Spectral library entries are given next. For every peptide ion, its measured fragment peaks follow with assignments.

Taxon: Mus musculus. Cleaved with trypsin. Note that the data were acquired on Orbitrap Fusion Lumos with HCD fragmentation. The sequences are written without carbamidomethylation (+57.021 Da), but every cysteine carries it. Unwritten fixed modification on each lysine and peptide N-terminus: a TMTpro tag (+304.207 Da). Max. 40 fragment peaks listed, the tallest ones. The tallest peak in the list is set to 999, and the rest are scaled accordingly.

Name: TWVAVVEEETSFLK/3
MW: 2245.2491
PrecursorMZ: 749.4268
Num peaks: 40
120.081 195 immonium F
149.101 112
149.113 141
149.119 119
149.125 199
149.130 182
149.137 332
149.142 489
149.150 999
149.156 334
149.162 409
149.169 178
149.175 207
149.180 100
158.964 533
161.019 118
178.264 810
230.170 133
241.081 98
259.093 153
305.214 156 cleaved tag
305.527 101
347.327 104
374.113 99
381.727 280
431.262 148
431.763 186
451.320 628 y(1)
480.797 239
564.404 546 y(2)
577.598 99
592.344 162 b(2)
691.409 211 b(3)
711.472 264 y(3)
762.449 621 b(4)
776.413 167
798.501 146 y(4)
861.516 572 b(5)
961.588 175
1587.503 115
Assignment confidence: 99%

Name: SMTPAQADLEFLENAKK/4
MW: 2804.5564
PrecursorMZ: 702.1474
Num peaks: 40
120.081 82 immonium F
169.097 55 internal PA
178.256 127
178.266 109
186.123 75
230.170 91
243.134 86 internal LE
297.156 277 internal PAQ
305.214 94 cleaved tag
315.130 58 internal QAD
352.191 67
388.288 76
392.246 60 b(1)
396.715 88
442.315 142 y(2)^2+
451.320 278 y(1)
460.745 89
477.832 101 y(3)^2+
483.220 195 internal PAQAD
496.264 133
523.287 148 b(2)
534.855 264 y(4)^2+
553.777 50
590.865 65 y(5)-NH3^2+
596.340 58 a(3)
599.377 414 y(5)^2+
606.325 167 b(3)-H2O
623.332 65
624.335 999 b(3)
655.919 247 y(6)^2+
729.453 265 y(7)^2+
792.425 284 b(5)
793.975 216 y(8)^2+
850.515 92 y(9)^2+
908.029 63 y(10)^2+
920.484 116 b(6)
943.553 86 y(11)^2+
991.523 63 b(7)
1106.544 219 b(8)
1348.671 48 b(10)
Assignment confidence: 99%

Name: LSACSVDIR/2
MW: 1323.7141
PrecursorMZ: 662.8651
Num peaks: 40
102.055 34
136.076 56
149.128 40
149.138 62
149.147 141
149.158 78
149.167 58
156.113 32
158.092 38 y(1)-NH3
175.119 298 y(1)
178.053 44
178.264 102
210.025 36
230.171 145
246.156 95
271.177 43 y(2)-NH3
288.203 999 y(2)
305.215 138 cleaved tag
323.225 39
362.236 87
388.289 39
417.295 32
418.298 104 b(1)
451.321 133
505.331 45 b(2)
538.353 59
576.369 36 b(3)
646.281 38
654.361 31
737.399 33
824.438 32
908.432 61
1037.524 121 b(7)
1038.529 323
1096.553 39
1148.564 31
1165.588 452
1170.605 182
1171.604 198
1195.592 33
Assignment confidence: 98%

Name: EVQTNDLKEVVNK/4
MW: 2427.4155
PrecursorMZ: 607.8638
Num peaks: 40
110.071 92
178.255 122
178.265 157
230.170 203
305.215 418 cleaved tag
331.125 175 internal TND
331.196 102
372.714 98
381.718 100
388.288 672
434.257 476 b(1)
451.320 473 y(1)
461.305 183
478.736 133
487.249 195
487.744 109
496.254 128
501.289 91
506.965 89
533.326 991 b(2)
546.393 86 internal LK
548.336 91 y(2)-NH3
562.353 353 internal KE
565.363 999 y(2)
599.274 200
645.364 478
661.379 699 b(3)
662.928 167 y(6)^2+
664.432 902 y(3)
675.441 113 internal LKE
683.890 109
684.391 222
762.429 145 b(4)
763.502 133 y(4)
768.949 153 b(8)^2+
824.958 91 b(9)-NH3^2+
831.455 151
833.469 490 b(9)^2+
892.545 127 y(5)
991.502 385 b(6)
Assignment confidence: 99%